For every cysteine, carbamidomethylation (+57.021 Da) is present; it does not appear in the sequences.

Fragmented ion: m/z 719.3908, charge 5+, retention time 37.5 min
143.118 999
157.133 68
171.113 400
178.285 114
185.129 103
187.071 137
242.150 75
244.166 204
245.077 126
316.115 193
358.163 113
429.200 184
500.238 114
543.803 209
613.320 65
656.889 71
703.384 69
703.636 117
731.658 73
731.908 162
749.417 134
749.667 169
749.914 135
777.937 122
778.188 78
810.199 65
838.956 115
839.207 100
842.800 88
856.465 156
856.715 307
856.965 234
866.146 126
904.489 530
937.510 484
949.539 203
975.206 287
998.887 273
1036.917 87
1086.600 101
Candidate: GLADELALVDADTNKLRGEALDLLHGSLFLSTPK [90%]
Molecular formula: C159H262N42O52; Monoisotopic mass: 3591.9148 Da; Precursor error: +0.8 ppm; Intensity explained: 66%; Bonds covered: 11 of 33; Protein's organism: Mus musculus; Order not fixed by the main ion series: G1-L2, D4-L6, A11-D22, G26-T32, P33-K34
Assignments: 244.166 (y2), 949.539 (y9), 1086.600 (y10), 543.803 (y10++), 656.889 (y12++), 866.146 (y24+++), 904.489 (y25+++), 937.510 (y26+++), 975.206 (y27+++), 998.887 (y28+++), 171.113 (b2), 242.150 (b3), 143.118 (a2), 157.133 (int. LA-CO), 185.129 (int. LA), 187.071 (int. AD), 245.077 (int. DE), 316.115 (int. ADE), 358.163 (int. DEL), 429.200 (int. LADE)

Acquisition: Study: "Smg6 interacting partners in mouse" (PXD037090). The sample analysed here came from Mus musculus. Conditions of this sample: material: chromatoid body from testis; genotype: control (Smg6 floxed, Ngn3-Cre negative); extract: DDX4 immunoprecipitation (chromatoid body isolation). Proteins were subjected to digestion with trypsin. Spectra from LTQ Orbitrap Elite, fragmentation method HCD.